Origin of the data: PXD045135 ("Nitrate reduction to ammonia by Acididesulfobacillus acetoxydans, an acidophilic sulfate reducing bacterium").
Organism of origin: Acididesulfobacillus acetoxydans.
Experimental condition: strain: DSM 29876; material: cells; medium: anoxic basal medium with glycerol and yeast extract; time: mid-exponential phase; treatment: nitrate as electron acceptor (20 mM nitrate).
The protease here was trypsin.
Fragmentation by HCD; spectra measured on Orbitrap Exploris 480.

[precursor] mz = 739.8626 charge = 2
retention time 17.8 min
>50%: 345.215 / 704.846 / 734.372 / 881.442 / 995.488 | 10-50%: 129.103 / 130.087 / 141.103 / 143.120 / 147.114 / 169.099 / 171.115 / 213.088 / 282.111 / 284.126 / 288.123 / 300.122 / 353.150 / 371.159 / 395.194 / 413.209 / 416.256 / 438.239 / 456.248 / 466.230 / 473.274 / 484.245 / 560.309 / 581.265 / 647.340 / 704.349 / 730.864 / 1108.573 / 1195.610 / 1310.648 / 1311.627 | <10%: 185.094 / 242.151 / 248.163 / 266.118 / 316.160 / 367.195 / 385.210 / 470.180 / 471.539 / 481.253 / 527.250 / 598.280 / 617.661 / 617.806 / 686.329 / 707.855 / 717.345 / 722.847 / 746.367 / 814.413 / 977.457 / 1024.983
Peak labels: {"147.114": "y1 +K", "248.163": "y2 +T", "345.215": "y3 +P", "416.256": "y4 +A", "473.274": "y5 +G", "560.309": "y6 +S", "647.340": "y7 +S", "734.372": "y8 +S", "881.442": "y9 +F", "995.488": "y10 +N", "1108.573": "y11 +L", "1195.610": "y12 +S", "1310.648": "y13 +D", "704.349": "y14^2+ +P", "169.099": "b2 +AP", "284.126": "b3 +D", "371.159": "b4 +S", "484.245": "b5 +L", "598.280": "b6 +N", "129.103": "y1-H2O", "130.087": "y1-NH3", "456.248": "y5-NH3", "717.345": "y8-NH3", "266.118": "b3-H2O", "353.150": "b4-H2O", "466.230": "b5-H2O", "581.265": "b6-NH3", "141.103": "a2", "730.864": "precursor-H2O^2+", "185.094": "internal PD-CO", "213.088": "internal PD", "282.111": "internal PDS-H2O", "300.122": "internal PDS", "413.209": "internal PDSL", "527.250": "internal PDSLN", "704.846": "y14^2+ 13C"}
Candidate peptides: {"APDSLNFSSSGAPTK": 0.99}
PTMs: none
Elemental formula: C63H99N17O24
Matched intensity: 82%
From protein: Carboxypeptidase, regulatory domain protein (DEACI_0243, A0A8S0XUP0)
Residues: 476-490
Peptide ends: one end was not made by the enzyme
Stretches of unproven order: none